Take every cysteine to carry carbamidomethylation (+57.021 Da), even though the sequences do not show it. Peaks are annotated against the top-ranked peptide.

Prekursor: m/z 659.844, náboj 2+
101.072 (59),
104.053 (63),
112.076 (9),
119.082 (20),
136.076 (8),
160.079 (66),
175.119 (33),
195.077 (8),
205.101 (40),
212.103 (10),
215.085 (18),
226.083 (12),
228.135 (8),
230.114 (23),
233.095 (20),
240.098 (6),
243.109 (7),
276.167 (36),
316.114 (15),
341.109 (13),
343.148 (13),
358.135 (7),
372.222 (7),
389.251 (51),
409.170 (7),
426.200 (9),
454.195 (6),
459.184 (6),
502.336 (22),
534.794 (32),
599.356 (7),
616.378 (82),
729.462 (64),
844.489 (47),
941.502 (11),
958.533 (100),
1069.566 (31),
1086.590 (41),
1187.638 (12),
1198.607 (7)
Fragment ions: 175.119 [y1] | 276.167 [y2] | 389.251 [y3] | 502.336 [y4] | 616.378 [y5] | 729.462 [y6] | 844.489 [y7] | 958.533 [y8] | 1086.590 [y9] | 1187.638 [y10] | 233.095 [b2] | 372.222 [y3-NH3] | 599.356 [y5-NH3] | 941.502 [y8-NH3] | 1069.566 [y9-NH3] | 534.794 [y9-H2O++] | 215.085 [b2-H2O] | 343.148 [b3-H2O] | 205.101 [a2] | 212.103 [int. TQ-H2O] | 228.135 [int. IN] | 230.114 [int. TQ] | 243.109 [int. QN] | 358.135 [int. QND] | 459.184 [int. TQND] | 101.072 [imm. Q] | 104.053 [imm. M]
Call: MTQNDINILTR
Probability: 0.99
Alternative assignments: -
PTMs: none
Formula: C54H95N17O19S
Matched intensity: 82%
Observed mass: 1317.673 Da

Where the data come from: For digestion, trypsin was used. Fragmentation technique: HCD.